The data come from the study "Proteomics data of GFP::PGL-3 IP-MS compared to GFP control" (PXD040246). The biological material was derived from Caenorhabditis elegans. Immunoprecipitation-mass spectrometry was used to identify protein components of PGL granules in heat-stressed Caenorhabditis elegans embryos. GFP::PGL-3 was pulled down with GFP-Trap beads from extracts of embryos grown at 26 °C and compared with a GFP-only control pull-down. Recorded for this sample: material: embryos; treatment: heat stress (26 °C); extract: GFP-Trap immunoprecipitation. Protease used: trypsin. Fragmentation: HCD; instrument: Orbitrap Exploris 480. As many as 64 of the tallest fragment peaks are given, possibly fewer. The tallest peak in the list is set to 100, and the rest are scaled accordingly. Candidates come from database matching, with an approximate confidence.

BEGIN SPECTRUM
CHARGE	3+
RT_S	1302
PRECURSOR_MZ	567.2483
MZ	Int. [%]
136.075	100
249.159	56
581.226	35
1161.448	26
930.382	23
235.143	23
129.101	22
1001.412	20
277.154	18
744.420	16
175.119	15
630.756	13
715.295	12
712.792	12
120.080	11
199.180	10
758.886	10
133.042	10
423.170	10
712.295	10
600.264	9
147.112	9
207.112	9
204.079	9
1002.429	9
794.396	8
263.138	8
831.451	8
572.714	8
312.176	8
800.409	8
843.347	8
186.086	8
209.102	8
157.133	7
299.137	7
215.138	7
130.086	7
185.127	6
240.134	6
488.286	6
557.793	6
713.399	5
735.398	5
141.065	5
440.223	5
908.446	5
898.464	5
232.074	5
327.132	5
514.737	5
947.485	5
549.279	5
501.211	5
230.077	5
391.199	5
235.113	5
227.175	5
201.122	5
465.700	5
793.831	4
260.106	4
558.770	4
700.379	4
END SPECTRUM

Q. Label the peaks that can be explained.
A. 175.119 (y1), 312.176 (y2), 600.264 (y4), 715.295 (y5), 843.347 (y6), 930.382 (y7), 465.700 (y7++), 1001.412 (y8), 501.211 (y8++), 1161.448 (y9), 581.226 (y9++), 630.756 (y10++), 712.295 (y11++), 793.831 (y12++), 277.154 (b2), 440.223 (b3), 572.714 (y9-NH3++), 249.159 (a2), 204.079 (int C[Carbamidomethyl]A-CO), 232.074 (int C[Carbamidomethyl]A), 235.143 (int YV-CO), 260.106 (int VC[Carbamidomethyl]), 263.138 (int YV), 299.137 (int YY-CO), 327.132 (int YY), 423.170 (int YVC[Carbamidomethyl]), 133.042 (immonium C(cam)), 136.075 (immonium Y), 712.792 (y11++ isotope)

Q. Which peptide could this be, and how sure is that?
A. LYYVC[Carbamidomethyl]ASQDC[Carbamidomethyl]QHR
Confidence: firm, 99%
Not ruled out: none

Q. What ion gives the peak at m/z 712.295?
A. m/z: 712.295 | Ion: y11++ | Description: the last 11 residues (YVCASQDCQHR), charge 2+

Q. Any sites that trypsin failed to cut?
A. Missed sites: 0.

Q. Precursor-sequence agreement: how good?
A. The calculated m/z comes out at 567.2487, for an error of -0.7 ppm.